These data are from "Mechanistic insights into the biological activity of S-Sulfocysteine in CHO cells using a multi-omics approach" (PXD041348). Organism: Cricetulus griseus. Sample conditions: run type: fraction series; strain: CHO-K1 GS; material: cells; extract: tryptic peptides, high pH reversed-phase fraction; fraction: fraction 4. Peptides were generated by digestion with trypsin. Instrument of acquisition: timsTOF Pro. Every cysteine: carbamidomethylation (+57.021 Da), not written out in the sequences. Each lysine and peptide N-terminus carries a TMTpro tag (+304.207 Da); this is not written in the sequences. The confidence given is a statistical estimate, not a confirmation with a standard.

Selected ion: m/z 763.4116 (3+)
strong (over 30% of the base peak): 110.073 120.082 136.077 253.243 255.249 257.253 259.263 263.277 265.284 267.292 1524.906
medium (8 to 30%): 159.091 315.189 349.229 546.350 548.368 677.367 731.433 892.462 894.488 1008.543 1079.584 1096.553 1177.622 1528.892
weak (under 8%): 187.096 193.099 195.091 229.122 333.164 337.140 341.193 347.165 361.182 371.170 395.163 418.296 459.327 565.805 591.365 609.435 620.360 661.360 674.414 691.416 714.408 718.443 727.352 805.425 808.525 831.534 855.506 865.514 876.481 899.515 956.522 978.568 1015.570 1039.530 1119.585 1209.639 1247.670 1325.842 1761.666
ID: LQQGYNAIGFSQGGQFLR
Probability correct: 99%
Alternative assignments: -
Calculated mass: 2287.2034 Da; Mass error: +4.2 ppm; Cleavages seen: 13 of 17; Protein match: Palmitoyl-protein thioesterase 1 (Ppt1, G3HN89); Protein's organism: Cricetulus griseus
What each peak is: immonium Y = 136.077, immonium F = 120.082, y10 = 1096.553, b7 = 1079.584, b4 = 731.433, b5 = 894.488, b2 = 546.350, y8 = 892.462, b6 = 1008.543, y6 = 677.367, b1 = 418.296, b3 = 674.414, y9 = 1039.530, y5 = 620.360, b4-17 = 714.408, y7 = 805.425, y11 = 1209.639, b5-18 = 876.481